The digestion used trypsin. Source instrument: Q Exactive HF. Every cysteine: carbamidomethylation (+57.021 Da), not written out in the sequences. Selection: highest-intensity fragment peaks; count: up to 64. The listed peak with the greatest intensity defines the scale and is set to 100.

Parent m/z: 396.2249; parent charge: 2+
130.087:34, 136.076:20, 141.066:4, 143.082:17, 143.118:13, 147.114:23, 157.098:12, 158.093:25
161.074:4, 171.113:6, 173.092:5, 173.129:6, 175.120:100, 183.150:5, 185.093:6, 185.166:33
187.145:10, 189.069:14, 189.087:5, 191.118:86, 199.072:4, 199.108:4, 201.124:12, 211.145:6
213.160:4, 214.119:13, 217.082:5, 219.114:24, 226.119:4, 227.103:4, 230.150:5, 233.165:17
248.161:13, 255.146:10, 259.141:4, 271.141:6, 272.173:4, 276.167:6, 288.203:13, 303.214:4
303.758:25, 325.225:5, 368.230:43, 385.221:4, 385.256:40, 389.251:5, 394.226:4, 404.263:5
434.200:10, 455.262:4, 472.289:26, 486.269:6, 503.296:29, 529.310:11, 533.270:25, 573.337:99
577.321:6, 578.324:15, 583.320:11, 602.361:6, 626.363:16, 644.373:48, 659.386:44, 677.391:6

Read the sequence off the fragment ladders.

The precursor's neutral mass is 790.435 Da, given m/z 396.2249 and charge 2+.

Series: y; read from: C-terminus; start: water plus a proton (19.018):
y1 175.120: +156.102 = R
y2 288.203: +113.083 = L/I
y3 385.256: +97.053 = P
y4 472.289: +87.033 = S
y5 573.337: +101.048 = T
y6 644.373: +71.036 = A
Last y ion to whole peptide (MH+): 147.07 = F

Peptide: FATSPLR | calculated mass: 790.434 Da. The masses do not tell L from I, so that choice is not read from the ladders.

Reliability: almost certain
Annotation: 175.120 = y1 | 288.203 = y2 | 385.256 = y3 | 472.289 = y4 | 573.337 = y5 | 644.373 = y6 | 219.114 = b2 | 158.093 = y1-NH3 | 368.230 = y3-NH3 | 455.262 = y4-NH3 | 626.363 = y6-H2O | 191.118 = a2 | 157.098 = SP-CO internal | 173.092 = AT internal | 183.150 = PL-CO internal | 185.093 = SP internal | 189.087 = TS internal | 211.145 = PL internal